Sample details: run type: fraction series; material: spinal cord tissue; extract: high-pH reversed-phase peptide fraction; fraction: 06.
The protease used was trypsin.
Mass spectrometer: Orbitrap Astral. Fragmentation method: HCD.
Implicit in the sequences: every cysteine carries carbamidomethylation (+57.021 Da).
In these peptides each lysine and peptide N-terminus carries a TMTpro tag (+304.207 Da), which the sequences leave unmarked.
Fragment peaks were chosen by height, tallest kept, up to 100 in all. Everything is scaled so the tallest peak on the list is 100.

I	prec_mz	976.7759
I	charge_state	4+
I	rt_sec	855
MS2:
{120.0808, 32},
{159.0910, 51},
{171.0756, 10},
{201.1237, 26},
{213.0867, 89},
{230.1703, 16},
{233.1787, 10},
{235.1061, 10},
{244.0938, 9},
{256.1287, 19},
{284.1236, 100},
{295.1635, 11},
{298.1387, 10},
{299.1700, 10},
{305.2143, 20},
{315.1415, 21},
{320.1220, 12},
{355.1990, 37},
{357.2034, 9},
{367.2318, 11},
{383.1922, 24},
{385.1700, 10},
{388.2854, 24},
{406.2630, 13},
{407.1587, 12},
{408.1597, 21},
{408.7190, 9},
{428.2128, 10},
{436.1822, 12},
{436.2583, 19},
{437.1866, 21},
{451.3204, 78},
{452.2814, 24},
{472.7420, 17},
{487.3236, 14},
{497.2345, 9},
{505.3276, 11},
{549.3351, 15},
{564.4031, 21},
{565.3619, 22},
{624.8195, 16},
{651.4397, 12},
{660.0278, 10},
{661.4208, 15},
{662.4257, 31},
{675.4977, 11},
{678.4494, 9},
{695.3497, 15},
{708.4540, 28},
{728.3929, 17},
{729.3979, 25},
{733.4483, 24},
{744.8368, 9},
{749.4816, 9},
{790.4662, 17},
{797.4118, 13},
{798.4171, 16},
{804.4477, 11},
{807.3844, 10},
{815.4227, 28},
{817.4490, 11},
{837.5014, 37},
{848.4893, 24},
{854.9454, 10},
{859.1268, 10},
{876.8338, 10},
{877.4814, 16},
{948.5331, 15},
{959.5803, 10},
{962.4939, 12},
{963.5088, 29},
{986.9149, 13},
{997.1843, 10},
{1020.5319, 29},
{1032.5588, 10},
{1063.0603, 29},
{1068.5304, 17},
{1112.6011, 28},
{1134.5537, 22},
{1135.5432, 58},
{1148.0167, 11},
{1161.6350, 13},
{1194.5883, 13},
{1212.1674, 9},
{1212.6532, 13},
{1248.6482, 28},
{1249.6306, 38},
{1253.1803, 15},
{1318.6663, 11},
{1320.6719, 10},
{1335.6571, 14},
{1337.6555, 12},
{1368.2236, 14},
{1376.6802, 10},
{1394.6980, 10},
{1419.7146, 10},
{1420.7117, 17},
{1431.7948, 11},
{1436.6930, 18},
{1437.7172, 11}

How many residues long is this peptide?
Length: 26 residues.

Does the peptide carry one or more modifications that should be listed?
No, nothing to report.

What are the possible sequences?
MLLADQGQSWKEEVVTVETWQEGSLK
Confidence in the match: 99%

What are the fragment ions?
- 159.0910: immonium W
- 305.2143: intact tag
- 428.2128: LADQ internal
- 436.2583: b1
- 451.3204: y1
- 549.3351: b2
- 564.4031: y2
- 651.4397: y3
- 662.4257: b3
- 708.4540: y4
- 733.4483: b4
- 790.4662: KEEV internal
- 837.5014: y5
- 848.4893: b5
- 948.5331: y6-NH3
- 1063.0603: b13++
- 1112.6011: b14++
- 1161.6350: b8
- 1212.6532: b16++
- 1248.6482: b9
- 1253.1803: b17-H2O++
- 1368.2236: b19-H2O++

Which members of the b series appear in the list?
b1, b2, b3, b4, b5, b8, b9, b13, b14 and b16.

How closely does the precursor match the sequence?
The computed m/z is 976.7800; the error is therefore -4.2 ppm.

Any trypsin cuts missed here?
Missed cleavage count: 1; located after K11.